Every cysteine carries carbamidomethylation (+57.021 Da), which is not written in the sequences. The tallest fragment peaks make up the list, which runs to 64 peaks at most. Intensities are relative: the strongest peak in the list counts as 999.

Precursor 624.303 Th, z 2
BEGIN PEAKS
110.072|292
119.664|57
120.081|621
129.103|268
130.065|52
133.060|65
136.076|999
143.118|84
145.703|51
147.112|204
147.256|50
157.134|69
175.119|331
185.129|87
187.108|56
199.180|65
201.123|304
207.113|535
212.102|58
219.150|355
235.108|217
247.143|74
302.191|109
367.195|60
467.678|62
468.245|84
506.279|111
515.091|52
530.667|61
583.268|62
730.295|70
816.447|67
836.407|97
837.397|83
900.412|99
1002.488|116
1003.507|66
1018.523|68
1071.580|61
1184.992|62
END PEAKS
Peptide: YALGLM[Oxidation]DTYGK
P(correct): 0.99
Modifications: oxidation on M6
Cleavages seen: 7 of 10
Protein: Uncharacterized protein (Sar1a, B7FXX2)
Taxon: Phaeodactylum tricornutum
Observed mass: 1246.591 Da
Fragment assignments: 129.103 [y1-H2O]; 136.076 [Imm-Y]; 147.112 [y1]; 187.108 [y2-NH3]; 207.113 [a2]; 235.108 [b2]; 367.195 [y3]; 468.245 [y4]; 583.268 [y5]; 730.295 [y6]; 836.407 [y8-CH4SO]; 900.412 [y8]

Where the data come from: Species of origin: Phaeodactylum tricornutum. Sample details: strain: Pt1 CCMP2561; material: cells; time: 7 days. The proteins had been digested by trypsin. The mass spectrometer used was Q Exactive HF, with HCD as the fragmentation method.